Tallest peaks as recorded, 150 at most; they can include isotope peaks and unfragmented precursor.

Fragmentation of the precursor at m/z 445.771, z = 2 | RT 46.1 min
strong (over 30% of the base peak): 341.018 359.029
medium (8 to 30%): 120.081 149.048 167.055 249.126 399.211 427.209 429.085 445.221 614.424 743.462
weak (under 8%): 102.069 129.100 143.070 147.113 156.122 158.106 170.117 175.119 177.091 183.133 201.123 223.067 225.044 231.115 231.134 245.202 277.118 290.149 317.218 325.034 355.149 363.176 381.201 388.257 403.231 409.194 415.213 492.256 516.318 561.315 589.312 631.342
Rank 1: FELIAGLK
Certainty: confident, 99%
Formula: C43H71N9O11; Matched intensity: 19%; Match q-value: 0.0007; Stretches of unproven order: none
Labelled peaks: 120.081: immonium F, 147.113: y1, 249.126: a2, 277.118: b2, 317.218: y3, 388.257: y4, 614.424: y6, 631.342: b6, 743.462: y7

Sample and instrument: The proteins underwent trypsin digestion.